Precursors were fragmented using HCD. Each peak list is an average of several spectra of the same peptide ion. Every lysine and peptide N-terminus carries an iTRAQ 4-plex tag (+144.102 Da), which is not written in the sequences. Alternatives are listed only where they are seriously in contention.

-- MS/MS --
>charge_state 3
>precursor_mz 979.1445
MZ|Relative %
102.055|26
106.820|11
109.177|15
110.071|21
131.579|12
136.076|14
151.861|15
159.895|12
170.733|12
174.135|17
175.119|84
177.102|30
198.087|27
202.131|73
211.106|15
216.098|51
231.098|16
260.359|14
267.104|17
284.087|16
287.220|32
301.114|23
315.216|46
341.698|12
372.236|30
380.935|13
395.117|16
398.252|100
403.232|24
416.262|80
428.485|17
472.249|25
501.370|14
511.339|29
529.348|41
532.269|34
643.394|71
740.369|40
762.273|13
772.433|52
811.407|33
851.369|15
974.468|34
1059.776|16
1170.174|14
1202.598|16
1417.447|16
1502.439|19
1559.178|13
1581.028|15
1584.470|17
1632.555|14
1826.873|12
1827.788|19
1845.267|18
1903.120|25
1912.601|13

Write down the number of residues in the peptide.
Residues: 25.

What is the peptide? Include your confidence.
1. GITINENGEEVGFNTEIYAAHEIDR | 99%

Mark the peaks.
[(102.055, "E immonium"), (110.071, "H immonium"), (136.076, "Y immonium"), (174.135, "a1"), (175.119, "y1"), (198.087, "internal NT-H2O"), (202.131, "b1"), (216.098, "internal NT"), (231.098, "internal TE"), (267.104, "internal HE"), (287.220, "a2"), (301.114, "internal ENG"), (315.216, "b2"), (398.252, "b3-H2O"), (403.232, "y3"), (416.262, "b3"), (511.339, "b4-H2O"), (529.348, "b4"), (532.269, "y4"), (643.394, "b5"), (740.369, "y6"), (772.433, "b6"), (811.407, "y7"), (974.468, "y8"), (1202.598, "b21 2+")]

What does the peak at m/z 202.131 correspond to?
The identity of the m/z 202.131 peak is b1: the first residue (G), charge 1+.

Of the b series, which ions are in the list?
b1, b2, b3, b4, b5, b6 and b21.

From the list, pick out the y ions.
y1, y3, y4, y6, y7 and y8.